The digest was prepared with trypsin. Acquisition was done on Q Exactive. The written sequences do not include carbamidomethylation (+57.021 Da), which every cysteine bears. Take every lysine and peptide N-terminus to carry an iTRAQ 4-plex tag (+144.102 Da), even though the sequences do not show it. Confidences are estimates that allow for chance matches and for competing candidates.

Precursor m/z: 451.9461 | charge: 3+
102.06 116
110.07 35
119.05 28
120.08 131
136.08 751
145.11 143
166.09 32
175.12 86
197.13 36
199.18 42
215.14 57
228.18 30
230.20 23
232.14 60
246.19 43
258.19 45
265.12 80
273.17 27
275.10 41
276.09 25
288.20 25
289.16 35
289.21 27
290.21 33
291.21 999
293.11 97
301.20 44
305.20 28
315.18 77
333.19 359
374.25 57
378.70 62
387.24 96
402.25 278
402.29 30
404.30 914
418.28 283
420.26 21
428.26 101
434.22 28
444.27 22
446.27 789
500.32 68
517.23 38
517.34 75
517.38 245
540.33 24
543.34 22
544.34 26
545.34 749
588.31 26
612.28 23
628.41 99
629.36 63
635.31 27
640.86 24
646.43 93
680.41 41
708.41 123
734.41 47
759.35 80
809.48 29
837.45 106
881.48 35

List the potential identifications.
1. STIVYEILK: 99%

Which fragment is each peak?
{"102.06": "imm(E)", "136.08": "imm(Y)", "145.11": "intact tag", "197.13": "internal TI-H2O", "215.14": "internal TI", "232.14": "b1+", "265.12": "internal YE-CO", "275.10": "internal YE-H2O", "291.21": "y1+", "293.11": "internal YE", "305.20": "a2+", "315.18": "b2-H2O+", "333.19": "b2+", "404.30": "y2+", "418.28": "a3+", "428.26": "b3-H2O+", "446.27": "b3+", "517.34": "a4+", "517.38": "y3+", "545.34": "b4+", "628.41": "y4-H2O+", "646.43": "y4+", "680.41": "a5+", "708.41": "b5+", "837.45": "b6+"}

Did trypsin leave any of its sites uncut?
No missed cleavages.